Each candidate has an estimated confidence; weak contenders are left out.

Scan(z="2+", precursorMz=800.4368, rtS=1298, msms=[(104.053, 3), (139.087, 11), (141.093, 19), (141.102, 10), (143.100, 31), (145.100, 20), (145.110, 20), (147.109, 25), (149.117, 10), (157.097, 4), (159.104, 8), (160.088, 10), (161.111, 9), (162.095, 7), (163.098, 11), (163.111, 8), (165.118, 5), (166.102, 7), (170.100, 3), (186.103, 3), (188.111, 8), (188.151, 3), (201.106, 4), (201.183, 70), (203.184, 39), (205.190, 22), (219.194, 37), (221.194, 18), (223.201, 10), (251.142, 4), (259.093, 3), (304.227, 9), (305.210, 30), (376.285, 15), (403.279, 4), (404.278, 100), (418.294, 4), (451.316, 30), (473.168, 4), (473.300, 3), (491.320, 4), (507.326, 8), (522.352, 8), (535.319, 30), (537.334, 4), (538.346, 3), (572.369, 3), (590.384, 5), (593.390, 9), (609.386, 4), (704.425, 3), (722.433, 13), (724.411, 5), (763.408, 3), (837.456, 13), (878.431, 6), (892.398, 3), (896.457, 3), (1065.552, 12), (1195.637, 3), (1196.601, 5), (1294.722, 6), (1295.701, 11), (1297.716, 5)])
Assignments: 104.05 immonium M, 305.21 intact tag, 376.29 a1, 404.28 b1, 451.32 y1, 473.17 PMDE internal, 507.33 a2, 522.35 y2, 535.32 b2, 593.39 y3, 704.43 y4-H2O, 722.43 y4, 763.41 b4, 837.46 y5, 878.43 b5, 1065.55 y7, 1196.60 y8
Proposed peptide: [iTRAQ8plex]-VMPMDEAAK[iTRAQ8plex]
Estimated probability: 99%
Modifications: an iTRAQ 8-plex tag on the N-terminus and an iTRAQ 8-plex tag on K9
Calculated monoisotopic mass: 1598.8622 Da
Bond coverage: 7 of 8
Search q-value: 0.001
Source protein: Adenosylhomocysteinase (ahcY, B0JWW0)
Position in protein: 260-268
Taxon: Microcystis aeruginosa
Stretches of unproven order: P3-M4

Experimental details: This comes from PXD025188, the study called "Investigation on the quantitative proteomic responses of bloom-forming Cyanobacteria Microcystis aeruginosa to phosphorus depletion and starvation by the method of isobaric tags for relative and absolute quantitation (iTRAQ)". Source organism: Microcystis aeruginosa. Conditions of this sample: strain: FACHB-905; material: cells; medium: BG-11 with varied phosphorus; time: 7 days; mixed conditions: phosphorus 5.4 mg/L (2 replicates), 0.054 mg/L (3 replicates), 0 mg/L (3 replicates); fraction: SCX fraction 6. Digestion protease: trypsin. Spectra were recorded on Q Exactive HF using HCD fragmentation.